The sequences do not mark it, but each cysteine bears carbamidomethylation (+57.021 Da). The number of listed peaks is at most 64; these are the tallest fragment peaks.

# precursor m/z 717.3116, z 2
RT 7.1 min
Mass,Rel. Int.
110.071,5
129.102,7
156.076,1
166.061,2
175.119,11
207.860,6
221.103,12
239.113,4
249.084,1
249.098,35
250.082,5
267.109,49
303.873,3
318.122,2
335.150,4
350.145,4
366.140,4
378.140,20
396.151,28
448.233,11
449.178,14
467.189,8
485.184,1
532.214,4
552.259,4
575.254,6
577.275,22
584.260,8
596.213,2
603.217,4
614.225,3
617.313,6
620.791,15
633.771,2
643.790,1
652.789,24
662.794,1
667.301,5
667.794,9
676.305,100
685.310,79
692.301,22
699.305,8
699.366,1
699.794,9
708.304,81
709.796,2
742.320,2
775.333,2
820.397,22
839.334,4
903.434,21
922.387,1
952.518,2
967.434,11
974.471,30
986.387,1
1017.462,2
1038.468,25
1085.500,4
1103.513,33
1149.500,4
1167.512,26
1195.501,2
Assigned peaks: {"y1 +R": 175.119, "y2 +C": 335.150, "y3 +L": 448.233, "y4 +E": 577.275, "y5 +D": 692.301, "y6 +K": 820.397, "y7 +M(ox)": 967.434, "y8 +A": 1038.468, "y9 +E": 1167.512, "y9^2": 584.260, "y10^2 +H": 652.789, "b2 +EH": 267.109, "b3 +E": 396.151, "b4 +A": 467.189, "b5 +M(ox)": 614.225, "b6 +K": 742.320, "b8 +DE": 986.387, "y2-17": 318.122, "y7-64": 903.434, "y8-64": 974.471, "y9-64": 1103.513, "y9-18": 1149.500, "y9-64^2": 552.259, "y9-18^2": 575.254, "y10-64^2": 620.791, "y10-18^2": 643.790, "b2-18": 249.098, "b3-18": 378.140, "b4-18": 449.178, "b5-18": 596.213, "b7-18": 839.334, "b8-64": 922.387, "b8-17^2": 485.184, "b10-64": 1195.501, "a2": 239.113, "p-64^2": 685.310, "p-18^2": 708.304, "Imm-H": 110.071}
Top hit: EHEAM(ox)KDELCR
Confidence in the match: very strong
Modified residues: oxidation on M5
Molecular formula: C56H92N18O22S2
Calculated monoisotopic mass: 1432.6075 Da
Intensity explained: 76%
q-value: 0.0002
Precursor neutral mass: 1432.609 Da
Residues the ladder does not order: none

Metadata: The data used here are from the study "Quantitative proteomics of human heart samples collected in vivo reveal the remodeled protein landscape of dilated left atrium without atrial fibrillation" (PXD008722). Sampled organism(s): Homo sapiens. Recorded for this sample: material: right atrium biopsy; clinical group: mitral valve regurgitation; fraction: 7. The protease used was trypsin. The fragmentation method was HCD, and the measurements were made on Q Exactive.